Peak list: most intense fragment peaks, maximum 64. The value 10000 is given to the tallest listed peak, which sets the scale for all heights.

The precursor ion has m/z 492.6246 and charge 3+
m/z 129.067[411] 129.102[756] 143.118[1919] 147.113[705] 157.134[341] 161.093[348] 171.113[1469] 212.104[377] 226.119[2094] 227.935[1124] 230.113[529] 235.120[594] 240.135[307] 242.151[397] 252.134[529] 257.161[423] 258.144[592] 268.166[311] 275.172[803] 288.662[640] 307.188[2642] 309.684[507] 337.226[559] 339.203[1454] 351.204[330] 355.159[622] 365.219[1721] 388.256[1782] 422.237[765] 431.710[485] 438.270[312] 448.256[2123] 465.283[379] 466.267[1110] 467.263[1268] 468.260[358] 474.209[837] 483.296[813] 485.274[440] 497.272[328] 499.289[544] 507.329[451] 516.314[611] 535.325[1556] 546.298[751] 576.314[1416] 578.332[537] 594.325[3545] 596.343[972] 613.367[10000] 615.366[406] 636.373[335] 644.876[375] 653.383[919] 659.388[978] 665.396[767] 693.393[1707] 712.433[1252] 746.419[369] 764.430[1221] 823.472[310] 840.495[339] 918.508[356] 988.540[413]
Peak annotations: y5 at 613.367, int(PPGLTQ) at 594.325, y5^2 at 307.188, int(PQ) at 226.119, a2 at 143.118, y3 at 388.256, b4 at 365.219, b6 at 535.325, b2 at 171.113, int(PQI) at 339.203, int(PQIQ) at 467.263, y6 at 712.433, b8 at 764.430, int(PPGLT) at 466.267, y5-17 at 596.343, y12^2 at 653.383, y2 at 275.172, b5 at 422.237, y1-18 at 129.102, y1 at 147.113, y4 at 516.314, y2-17 at 258.144, a4 at 337.226, y4-17 at 499.289, int(TQ) at 230.113, int(PPG) at 252.134, a6 at 507.329, y2-18 at 257.161, int(QI) at 242.151, int(TQ-18) at 212.104, b8-18 at 746.419, y7 at 840.495, b7 at 636.373, int(PGLTQ) at 497.272, int(VPQI) at 438.270, b3 at 268.166, y7-17 at 823.472
Leading candidate: VAPPGLTQVPQIQK
Probability: 99%
PTMs: none; Calculated mass: 1474.8508 Da; Precursor error: +0.8 ppm; Bonds covered: 12 of 13; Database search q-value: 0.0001

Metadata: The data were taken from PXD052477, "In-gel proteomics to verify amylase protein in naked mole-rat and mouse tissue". Species listed for the study: Mus musculus and Heterocephalus glaber. The sample: extract: in-gel tryptic digest. Cleavage enzyme: trypsin. Acquisition: HCD on Orbitrap Exploris 480.